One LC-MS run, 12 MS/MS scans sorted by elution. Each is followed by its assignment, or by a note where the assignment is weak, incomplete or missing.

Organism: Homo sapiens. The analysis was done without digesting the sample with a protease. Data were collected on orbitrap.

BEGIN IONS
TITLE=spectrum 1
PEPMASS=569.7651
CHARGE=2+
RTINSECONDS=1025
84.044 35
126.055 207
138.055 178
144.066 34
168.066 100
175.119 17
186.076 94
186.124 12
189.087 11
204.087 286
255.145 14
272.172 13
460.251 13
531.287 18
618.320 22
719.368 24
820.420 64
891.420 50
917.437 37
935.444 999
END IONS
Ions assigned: none made
Call: unknown
Neutral mass: 1137.516 Da

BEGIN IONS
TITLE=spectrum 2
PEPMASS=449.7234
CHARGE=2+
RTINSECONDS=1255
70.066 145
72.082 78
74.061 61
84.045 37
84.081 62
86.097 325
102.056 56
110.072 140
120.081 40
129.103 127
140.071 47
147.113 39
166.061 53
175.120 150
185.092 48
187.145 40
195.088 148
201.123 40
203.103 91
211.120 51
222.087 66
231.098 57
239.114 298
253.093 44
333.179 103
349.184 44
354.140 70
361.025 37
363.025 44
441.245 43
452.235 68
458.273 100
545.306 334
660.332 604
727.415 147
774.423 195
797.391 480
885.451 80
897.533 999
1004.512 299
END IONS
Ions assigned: y1 +R (175.12), y4 +PSV (458.27), y5 +S (545.31), y6 +D (660.33), y7 +H (797.39), b2 +TH (239.11), b3 +D (354.14), y4-NH3 (441.25), a1 (74.06), a2 (211.12), int. SP (185.09), int. HD (253.09), imm P (70.07), imm V (72.08), imm H (110.07)
Call: THDSPSVR
Confidence: strong, 90%
Modifications: none | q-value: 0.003 | Protein match: U1 small nuclear ribonucleoprotein C (SNRPC, P09234) | Organism: Homo sapiens | Neutral mass: 897.432 Da | Order taken from the database: P5-V7

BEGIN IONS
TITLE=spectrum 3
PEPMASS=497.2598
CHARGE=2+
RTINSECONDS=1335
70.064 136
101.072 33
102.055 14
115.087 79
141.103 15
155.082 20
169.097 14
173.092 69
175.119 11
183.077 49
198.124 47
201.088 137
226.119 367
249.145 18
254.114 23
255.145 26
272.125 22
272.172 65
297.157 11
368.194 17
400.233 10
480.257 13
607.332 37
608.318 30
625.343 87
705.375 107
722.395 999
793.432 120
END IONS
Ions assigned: none made
Call: not identified
Neutral mass: 992.505 Da

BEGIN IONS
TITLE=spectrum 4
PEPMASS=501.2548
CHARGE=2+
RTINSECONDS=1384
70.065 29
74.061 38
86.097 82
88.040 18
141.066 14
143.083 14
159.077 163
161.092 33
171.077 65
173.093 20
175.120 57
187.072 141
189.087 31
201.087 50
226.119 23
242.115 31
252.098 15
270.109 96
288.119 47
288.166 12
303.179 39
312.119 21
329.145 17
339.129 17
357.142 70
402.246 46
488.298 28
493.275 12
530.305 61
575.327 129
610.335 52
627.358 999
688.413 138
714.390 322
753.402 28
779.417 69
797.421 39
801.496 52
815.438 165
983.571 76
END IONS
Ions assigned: none made
Call: no confident match
Neutral mass: 1000.495 Da

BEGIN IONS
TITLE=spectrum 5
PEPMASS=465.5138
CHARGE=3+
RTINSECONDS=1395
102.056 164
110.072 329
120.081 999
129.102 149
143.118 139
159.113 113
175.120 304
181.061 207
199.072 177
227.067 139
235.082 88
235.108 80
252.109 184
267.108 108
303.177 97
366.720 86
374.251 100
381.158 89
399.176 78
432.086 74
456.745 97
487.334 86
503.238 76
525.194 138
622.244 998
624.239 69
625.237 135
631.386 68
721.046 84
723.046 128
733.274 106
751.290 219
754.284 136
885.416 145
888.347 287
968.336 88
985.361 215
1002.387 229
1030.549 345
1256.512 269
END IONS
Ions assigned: none made
Call: no confident match
Neutral mass: 1393.520 Da

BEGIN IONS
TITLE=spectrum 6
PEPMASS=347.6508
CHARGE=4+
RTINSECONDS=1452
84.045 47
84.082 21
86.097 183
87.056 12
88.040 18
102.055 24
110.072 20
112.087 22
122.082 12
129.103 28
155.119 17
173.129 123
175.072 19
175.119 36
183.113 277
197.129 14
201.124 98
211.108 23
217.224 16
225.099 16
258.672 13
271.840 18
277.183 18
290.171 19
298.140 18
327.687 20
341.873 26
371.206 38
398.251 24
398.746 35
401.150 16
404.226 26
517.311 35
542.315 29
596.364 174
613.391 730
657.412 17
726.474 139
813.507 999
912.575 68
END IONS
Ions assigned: none made
Call: none found
Neutral mass: 1386.574 Da

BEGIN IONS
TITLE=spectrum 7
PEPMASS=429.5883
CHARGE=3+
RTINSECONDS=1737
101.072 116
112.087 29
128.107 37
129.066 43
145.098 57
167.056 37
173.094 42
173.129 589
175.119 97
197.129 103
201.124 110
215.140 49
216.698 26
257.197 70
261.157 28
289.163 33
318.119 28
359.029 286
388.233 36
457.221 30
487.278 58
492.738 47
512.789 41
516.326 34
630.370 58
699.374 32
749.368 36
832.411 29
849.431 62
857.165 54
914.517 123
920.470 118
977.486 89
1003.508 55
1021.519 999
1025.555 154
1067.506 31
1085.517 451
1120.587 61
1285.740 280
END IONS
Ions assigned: y1 +R (175.12), y2 +N (289.16), y8 2+ (487.28), b2 +TV (201.12), a2 (173.13), imm R-NH3 (112.09)
Call: TVIGIEEKKNR
Confidence: very weak, 30%
Neutral mass: 1285.743 Da
Looks chimeric with: EIQGNINKVNR, 3+, precursor 428.91. Ions: y3 (388.23), y4 (516.33), y5 (630.37), y8 (914.52)

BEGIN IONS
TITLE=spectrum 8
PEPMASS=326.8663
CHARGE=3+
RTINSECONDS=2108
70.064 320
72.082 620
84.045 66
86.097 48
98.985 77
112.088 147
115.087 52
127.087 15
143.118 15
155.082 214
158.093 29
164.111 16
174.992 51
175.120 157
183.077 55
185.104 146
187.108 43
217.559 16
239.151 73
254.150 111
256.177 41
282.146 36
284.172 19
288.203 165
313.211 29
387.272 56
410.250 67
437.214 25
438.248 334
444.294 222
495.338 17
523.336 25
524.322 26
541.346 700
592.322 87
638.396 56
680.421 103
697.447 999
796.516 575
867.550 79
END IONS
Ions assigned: none made
Call: no reliable match
Neutral mass: 977.577 Da

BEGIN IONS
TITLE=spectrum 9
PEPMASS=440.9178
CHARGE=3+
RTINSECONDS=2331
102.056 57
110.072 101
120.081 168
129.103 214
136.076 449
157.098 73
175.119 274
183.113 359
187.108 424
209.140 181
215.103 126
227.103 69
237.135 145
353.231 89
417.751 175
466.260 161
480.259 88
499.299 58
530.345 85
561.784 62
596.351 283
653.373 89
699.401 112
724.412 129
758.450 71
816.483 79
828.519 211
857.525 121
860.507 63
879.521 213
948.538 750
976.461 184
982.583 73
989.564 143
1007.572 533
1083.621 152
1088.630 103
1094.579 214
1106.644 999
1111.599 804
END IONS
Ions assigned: none made
Call: unassigned
Neutral mass: 1319.732 Da

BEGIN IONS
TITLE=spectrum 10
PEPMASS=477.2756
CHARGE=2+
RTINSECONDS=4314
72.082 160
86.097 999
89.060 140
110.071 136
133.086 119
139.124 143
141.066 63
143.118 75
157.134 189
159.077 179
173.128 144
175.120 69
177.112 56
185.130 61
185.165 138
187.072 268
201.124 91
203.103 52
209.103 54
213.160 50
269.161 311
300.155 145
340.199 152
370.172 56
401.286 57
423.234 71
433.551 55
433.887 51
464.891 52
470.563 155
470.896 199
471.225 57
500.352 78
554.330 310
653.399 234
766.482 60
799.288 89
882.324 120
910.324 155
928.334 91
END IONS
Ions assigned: none made
Call: unassigned
Neutral mass: 952.537 Da

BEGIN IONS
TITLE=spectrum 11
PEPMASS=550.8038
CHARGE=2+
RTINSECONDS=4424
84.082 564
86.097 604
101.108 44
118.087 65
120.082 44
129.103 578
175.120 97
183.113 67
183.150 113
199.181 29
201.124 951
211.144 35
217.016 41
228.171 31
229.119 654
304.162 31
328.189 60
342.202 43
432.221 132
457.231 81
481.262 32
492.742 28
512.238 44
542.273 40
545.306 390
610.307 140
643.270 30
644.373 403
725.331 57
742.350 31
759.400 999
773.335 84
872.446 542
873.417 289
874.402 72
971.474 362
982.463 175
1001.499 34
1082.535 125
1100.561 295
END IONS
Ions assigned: y1 +R (175.12), y2 +E (304.16), y3 +Q (432.22), y4 +I (545.31), y5 +V (644.37), y6 +D (759.40), b3 +LEV (342.20), b4 +D (457.23), int. DVI (328.19), imm L/I (86.10)
Call: LEVDVIQER
Confidence: strong, 90%
Modifications: none | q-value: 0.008 | Protein match: High mobility group protein 20A (HMG20A, Q9NP66) | Organism: Homo sapiens | Neutral mass: 1099.593 Da | Order taken from the database: L1-V3

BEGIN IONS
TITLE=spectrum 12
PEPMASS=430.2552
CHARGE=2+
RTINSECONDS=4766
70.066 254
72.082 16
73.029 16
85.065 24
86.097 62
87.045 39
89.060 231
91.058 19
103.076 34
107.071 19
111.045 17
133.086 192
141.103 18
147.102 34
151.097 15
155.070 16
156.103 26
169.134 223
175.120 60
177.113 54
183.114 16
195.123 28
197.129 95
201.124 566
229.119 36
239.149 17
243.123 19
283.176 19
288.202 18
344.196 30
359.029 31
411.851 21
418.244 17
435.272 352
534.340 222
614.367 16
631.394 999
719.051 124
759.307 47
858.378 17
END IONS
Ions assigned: none made
Call: no peptide assigned
Neutral mass: 858.496 Da